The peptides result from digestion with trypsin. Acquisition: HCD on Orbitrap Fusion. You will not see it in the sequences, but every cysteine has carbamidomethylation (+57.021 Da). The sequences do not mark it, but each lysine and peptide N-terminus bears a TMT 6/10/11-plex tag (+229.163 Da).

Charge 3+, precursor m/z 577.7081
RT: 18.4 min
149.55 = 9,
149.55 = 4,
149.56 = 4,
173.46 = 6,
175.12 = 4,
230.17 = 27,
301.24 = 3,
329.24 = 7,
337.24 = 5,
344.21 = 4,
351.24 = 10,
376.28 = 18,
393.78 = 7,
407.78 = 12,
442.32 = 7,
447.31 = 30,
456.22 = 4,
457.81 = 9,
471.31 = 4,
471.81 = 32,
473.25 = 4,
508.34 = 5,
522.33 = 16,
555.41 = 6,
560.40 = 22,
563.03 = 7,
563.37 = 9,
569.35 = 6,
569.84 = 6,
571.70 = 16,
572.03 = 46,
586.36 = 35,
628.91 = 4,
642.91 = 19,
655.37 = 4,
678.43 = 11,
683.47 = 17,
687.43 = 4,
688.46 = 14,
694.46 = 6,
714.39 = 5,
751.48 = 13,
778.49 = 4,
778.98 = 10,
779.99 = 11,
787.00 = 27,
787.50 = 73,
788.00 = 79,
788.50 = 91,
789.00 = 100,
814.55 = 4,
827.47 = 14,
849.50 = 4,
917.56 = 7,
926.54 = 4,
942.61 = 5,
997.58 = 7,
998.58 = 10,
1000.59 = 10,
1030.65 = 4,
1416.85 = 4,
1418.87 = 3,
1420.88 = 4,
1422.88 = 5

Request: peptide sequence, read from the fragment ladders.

Converting the precursor at m/z 577.7081 (3+) to neutral mass gives 1730.102 Da.

y series (read from the C-terminus; start 19.018, water plus a proton):
y1 376.28: +357.26 = K(+229.16)
y2 447.31: +71.03 = A
y3 560.40: +113.09 = L/I
y4 688.46: +128.06 = Q
y6 917.56: +229.10 = a mass that would fit Q + T
y7 1030.65: +113.09 = L/I
Between the last y ion and the whole peptide (MH+): 700.46 = a mass that would fit K(+229.16) + N, after taking off the terminal +229.16

From the N-terminus, the b series, with one proton (1.007) as its origin:
b1 344.21: +343.20 = N with the terminal +229.16
b3 814.55: +470.34 = a mass that would fit K(+229.16) + L/I
b4 942.61: +128.06 = Q

Across the two ladders, b 344.21 to the complement of y 1030.65: 357.26 = K(+229.16)
Across the two ladders, b 942.61 to the complement of y 688.46: 101.05 = T

It matches NKLQTQLAK, which is 1730.102 Da by calculation. The ladders do not distinguish L from I.

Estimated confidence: secure, 99%
Fragment matches: {"precursor-NH3+++": 572.03, "b6++": 586.36, "b4++": 471.81, "y2": 447.31, "intact tag": 230.17, "y3": 560.40, "b7++": 642.91, "y1": 376.28, "b2-H2O": 683.47, "precursor-H2O+++": 571.70, "b5++": 522.33, "y4": 688.46, "b3++": 407.78, "b8++": 678.43, "b2++": 351.24, "y6": 917.56, "y8++": 694.46, "b4": 942.61, "b1": 344.21, "y7": 1030.65, "b3": 814.55}
Probable second peptide in the scan: VLIQPSNR [z=2] - y1 175.12, b2 442.32, y4 473.25, b3 555.41, y6 714.39, y7 827.47